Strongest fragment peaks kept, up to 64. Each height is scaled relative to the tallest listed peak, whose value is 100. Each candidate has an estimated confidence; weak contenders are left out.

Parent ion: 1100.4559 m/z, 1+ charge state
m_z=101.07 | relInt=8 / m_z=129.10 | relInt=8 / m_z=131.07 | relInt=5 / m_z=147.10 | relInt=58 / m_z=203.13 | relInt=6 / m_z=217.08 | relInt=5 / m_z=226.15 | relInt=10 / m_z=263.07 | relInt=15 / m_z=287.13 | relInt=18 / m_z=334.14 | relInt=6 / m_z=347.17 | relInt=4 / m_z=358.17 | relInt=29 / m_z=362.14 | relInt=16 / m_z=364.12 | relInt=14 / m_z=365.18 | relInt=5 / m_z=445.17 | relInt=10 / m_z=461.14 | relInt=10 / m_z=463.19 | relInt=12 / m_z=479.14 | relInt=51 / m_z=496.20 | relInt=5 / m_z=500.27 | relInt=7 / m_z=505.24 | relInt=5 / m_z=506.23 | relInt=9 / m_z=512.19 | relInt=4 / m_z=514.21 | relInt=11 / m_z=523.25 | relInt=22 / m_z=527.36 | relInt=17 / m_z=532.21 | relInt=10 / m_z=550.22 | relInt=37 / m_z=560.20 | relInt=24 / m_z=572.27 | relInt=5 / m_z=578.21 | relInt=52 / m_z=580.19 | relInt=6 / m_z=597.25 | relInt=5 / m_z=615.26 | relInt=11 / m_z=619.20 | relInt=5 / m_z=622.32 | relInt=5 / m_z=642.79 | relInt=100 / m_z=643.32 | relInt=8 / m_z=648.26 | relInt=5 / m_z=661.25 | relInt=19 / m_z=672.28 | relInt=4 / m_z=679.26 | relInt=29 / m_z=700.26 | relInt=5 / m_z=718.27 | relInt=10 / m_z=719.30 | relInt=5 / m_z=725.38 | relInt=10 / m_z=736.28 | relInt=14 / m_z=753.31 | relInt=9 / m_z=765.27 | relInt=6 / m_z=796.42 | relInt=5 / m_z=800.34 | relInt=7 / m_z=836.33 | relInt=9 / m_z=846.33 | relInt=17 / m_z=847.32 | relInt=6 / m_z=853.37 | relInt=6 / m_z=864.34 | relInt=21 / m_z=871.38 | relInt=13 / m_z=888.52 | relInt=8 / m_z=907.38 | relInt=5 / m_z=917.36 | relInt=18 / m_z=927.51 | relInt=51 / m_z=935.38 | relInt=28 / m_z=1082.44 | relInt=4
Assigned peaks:
- 365.18: y3 +QAF
- 523.25: y5 +TG
- 622.32: y6 +V
- 217.08: b2 +SE
- 364.12: b3 +M(ox)
- 479.14: b4 +D
- 578.21: b5 +V
- 679.26: b6 +T
- 736.28: b7 +G
- 864.34: b8 +Q
- 935.38: b9 +A
- 347.17: y3-H2O
- 505.24: y5-H2O
- 506.23: y5-NH3
- 514.21: b5-CH4SO
- 560.20: b5-H2O
- 615.26: b6-CH4SO
- 661.25: b6-H2O
- 672.28: b7-CH4SO
- 718.27: b7-H2O
- 800.34: b8-CH4SO
- 846.33: b8-H2O
- 847.32: b8-NH3
- 871.38: b9-CH4SO
- 917.36: b9-H2O
- 550.22: a5
- 907.38: a9
- 1082.44: prec-H2O
- 287.13: int TGQ
- 358.17: int TGQA
- 362.14: int M(ox)DV
- 463.19: int M(ox)DVT
- 101.07: immonium Q
Top hit: SEM(ox)DVTGQAF (confidence 0.99)
Theoretical neutral mass: 1099.4492 Da | Precursor error: -0.5 ppm | Explained intensity: 56% | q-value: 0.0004 | Observed mass: 1099.449 Da

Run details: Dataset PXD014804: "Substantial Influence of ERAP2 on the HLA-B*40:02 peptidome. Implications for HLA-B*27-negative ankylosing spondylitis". The sample was prepared from Homo sapiens. Recorded for this sample: strain: HMy2.C1R transfected with HLA-B*40:02; material: B lymphoblastoid cells; extract: HLA class I-bound peptides (W6/32 immunoaffinity, acid elution). Which protease was used? None; the peptides were measured undigested. Instrument: Q Exactive, HCD.